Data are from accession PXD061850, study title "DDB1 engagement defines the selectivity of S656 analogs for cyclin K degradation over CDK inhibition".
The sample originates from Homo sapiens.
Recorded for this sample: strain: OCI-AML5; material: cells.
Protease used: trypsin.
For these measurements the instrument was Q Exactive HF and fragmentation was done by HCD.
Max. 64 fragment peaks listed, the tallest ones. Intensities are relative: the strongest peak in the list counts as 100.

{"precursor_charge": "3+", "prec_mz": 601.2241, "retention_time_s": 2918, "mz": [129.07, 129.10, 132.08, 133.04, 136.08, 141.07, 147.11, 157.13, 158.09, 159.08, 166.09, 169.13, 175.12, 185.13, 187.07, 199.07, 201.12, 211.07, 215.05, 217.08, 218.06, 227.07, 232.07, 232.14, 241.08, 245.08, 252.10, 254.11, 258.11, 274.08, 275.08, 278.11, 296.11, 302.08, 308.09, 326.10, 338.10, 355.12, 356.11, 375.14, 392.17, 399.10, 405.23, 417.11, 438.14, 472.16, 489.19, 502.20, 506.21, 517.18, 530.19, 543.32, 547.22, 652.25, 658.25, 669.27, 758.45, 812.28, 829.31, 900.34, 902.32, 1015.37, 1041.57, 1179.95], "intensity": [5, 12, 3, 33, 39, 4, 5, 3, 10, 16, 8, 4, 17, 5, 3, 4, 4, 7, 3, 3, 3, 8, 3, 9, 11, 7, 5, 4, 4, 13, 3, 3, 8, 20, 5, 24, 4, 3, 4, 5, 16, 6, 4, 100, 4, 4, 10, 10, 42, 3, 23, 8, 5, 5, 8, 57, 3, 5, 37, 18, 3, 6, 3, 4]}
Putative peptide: [+26.0157]-DC[+57.0215]DLQEDAC[+57.0215]YNC[+57.0215]GR
P(correct): 90%
Next best: none
Modified residues: an acetaldehyde adduct on the N-terminus, carbamidomethylation on C2, carbamidomethylation on C9 and carbamidomethylation on C12 | Calculated monoisotopic mass: 1800.6502 Da | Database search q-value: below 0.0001 | Protein's organism: Homo sapiens | Measured neutral mass: 1800.650 Da
Identified fragments:
b3 417.11
y5 669.27
y4 506.21
immonium Y 136.08
y6 829.31
immonium C(cam) 133.04
b4 530.19
b2 302.08
y7 900.34
y1 175.12
y3 392.17
internal-DA-28 159.08
a2 274.08
y4-17 489.19
y1-17 158.09
a4 502.20
y2 232.14
internal-ED-18 227.07
b5 658.25
internal-ED 245.08
b3-18 399.10
y8 1015.37
y5-17 652.25
y6-17 812.28
y3-17 375.14
internal-QE 258.11
internal-C[+57.0215]YN 438.14
internal-NC[+57.0215] 275.08
b7 902.32
internal-DA 187.07
internal-AC[+57.0215] 232.07
internal-ED-28 217.08
internal-YN 278.11
internal-C[+57.0215]G 218.06